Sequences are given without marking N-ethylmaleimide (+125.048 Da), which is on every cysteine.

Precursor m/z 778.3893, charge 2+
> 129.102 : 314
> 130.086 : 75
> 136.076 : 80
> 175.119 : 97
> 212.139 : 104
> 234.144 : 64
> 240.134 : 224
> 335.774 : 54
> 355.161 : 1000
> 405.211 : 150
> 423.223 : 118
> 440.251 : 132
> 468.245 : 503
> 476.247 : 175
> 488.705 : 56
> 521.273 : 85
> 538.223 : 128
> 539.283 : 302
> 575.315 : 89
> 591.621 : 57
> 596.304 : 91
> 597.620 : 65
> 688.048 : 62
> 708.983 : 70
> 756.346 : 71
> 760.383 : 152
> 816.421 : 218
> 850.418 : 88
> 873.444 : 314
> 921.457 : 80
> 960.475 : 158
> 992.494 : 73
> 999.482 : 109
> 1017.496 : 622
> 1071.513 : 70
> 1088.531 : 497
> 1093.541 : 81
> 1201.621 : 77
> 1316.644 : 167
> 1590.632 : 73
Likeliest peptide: (+26)-VNDLAGSGPGSVAGNSK
How sure: 80%
Lower-ranked matches: something unlisted, probability 20%
What each peak is: y1-H2O = 129.102 | y1-NH3 = 130.086 | a2 = 212.139 | y2 = 234.144 | b2 = 240.134 | b3 = 355.161 | y4 = 405.211 | a4 = 440.251 | b4 = 468.245 | y5 = 476.247 | b5-H2O = 521.273 | b5 = 539.283 | y6 = 575.315 | b6 = 596.304 | y9 = 816.421 | y10 = 873.444 | y11 = 960.475 | y12-H2O = 999.482 | y12 = 1017.496 | y13-NH3 = 1071.513 | y13 = 1088.531 | y14 = 1201.621 | y15 = 1316.644

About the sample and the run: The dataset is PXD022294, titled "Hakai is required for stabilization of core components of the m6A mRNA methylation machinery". Sample species: Drosophila melanogaster. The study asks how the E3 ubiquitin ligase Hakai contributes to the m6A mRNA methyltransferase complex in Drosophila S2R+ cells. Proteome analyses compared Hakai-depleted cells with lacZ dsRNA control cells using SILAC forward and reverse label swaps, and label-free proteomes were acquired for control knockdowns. Sample conditions: strain: S2R+; material: cells; genotype: control knockdown (lacZ dsRNA). The protein sample was treated with trypsin for digestion. Acquired on Q Exactive Plus with HCD.